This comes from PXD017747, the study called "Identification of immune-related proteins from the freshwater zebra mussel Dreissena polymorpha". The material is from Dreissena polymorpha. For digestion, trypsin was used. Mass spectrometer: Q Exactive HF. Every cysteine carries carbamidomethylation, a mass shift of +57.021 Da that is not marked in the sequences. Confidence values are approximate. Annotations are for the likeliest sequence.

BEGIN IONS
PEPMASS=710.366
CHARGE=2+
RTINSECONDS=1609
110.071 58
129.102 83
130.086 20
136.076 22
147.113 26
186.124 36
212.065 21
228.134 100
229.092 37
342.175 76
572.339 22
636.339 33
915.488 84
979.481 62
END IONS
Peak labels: 129.102 y1-H2O+ | 130.086 y1-NH3+ | 147.113 y1+ | 228.134 b2+ | 229.092 internal NN | 342.175 b3+ | 572.339 y6-CH4SO+ | 636.339 y6+ | 915.488 y9-CH4SO+ | 979.481 y9+
Suggested sequence: INNVSQQGTAM(+15.99)IK
Confidence: 0.90
Modified residues: oxidation on M11 | Elemental formula: C58H102N18O21S | Intensity explained: 80% | Precursor neutral mass: 1418.717 Da